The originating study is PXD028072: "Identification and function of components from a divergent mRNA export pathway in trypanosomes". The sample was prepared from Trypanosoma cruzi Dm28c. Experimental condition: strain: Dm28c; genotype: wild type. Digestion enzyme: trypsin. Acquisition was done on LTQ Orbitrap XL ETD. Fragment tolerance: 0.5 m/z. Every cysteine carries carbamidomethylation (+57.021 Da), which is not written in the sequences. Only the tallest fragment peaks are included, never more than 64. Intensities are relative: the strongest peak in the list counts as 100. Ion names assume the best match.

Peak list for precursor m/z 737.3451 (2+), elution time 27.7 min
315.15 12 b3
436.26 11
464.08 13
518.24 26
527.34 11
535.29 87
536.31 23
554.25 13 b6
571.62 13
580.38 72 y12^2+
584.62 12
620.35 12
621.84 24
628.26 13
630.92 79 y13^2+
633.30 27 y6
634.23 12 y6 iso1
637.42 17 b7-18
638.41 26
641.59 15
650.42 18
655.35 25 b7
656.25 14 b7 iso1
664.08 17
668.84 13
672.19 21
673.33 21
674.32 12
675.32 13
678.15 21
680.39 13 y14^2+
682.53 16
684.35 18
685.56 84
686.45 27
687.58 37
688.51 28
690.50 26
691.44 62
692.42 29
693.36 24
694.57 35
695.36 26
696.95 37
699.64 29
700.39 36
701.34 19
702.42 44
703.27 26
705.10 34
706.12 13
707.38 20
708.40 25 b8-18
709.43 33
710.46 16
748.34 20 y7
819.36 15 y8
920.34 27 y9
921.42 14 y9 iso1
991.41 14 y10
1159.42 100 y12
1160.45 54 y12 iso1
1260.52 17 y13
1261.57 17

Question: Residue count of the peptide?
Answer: Its length is 15 residues.

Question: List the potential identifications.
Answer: NVTPAATADEKDNAG, 99%

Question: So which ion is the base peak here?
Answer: m/z 1159.42, ion y12, the last 12 residues (PAATADEKDNAG), charge 1+.